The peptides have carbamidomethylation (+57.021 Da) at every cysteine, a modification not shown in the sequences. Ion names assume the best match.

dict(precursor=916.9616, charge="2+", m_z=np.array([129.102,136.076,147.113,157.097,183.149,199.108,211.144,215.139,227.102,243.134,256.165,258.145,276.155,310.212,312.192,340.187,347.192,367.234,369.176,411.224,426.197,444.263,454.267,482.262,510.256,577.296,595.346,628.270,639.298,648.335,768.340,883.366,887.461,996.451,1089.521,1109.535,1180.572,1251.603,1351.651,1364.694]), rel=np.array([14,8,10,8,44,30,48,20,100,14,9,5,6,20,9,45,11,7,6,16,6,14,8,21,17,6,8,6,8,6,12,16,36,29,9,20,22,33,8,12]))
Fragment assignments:
ion	m/z
internal EP	227.102
b3	340.187
y11	1251.603
internal EP-CO	199.108
y8	996.451
y10	1180.572
internal PEIAA	482.262
a2	215.139
y9	1109.535
y4	510.256
internal PEIA	411.224
y7	883.366
y1-H2O	129.102
b2	243.134
y12	1364.694
y6	768.340
y3	347.192
y1	147.113
internal IAA	256.165
a3	312.192
internal PEIAAI	595.346
y5	639.298
imm Y	136.076
y2	276.155
y2-H2O	258.145
Rank 1: LEPEIAAILDEEYAEK - near certain, 99%
Bond coverage: 14 of 15 | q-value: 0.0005 | Residues the ladder does not order: L1-E2

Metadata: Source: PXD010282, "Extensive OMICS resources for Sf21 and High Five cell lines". The study's record names Spodoptera frugiperda and Trichoplusia ni. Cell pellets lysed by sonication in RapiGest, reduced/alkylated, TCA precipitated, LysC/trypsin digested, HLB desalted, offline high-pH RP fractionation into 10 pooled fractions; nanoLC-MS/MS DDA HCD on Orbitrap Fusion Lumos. Conditions of this sample: strain: Sf21; material: cells; extract: tryptic peptides, high pH reversed-phase prefractionated; method: MaxQuant Andromeda peak list, HCD FTMS. Enzymatic digestion was performed using trypsin. Processing: isotope clusters collapsed and converted to charge 1; other peaks left as measured.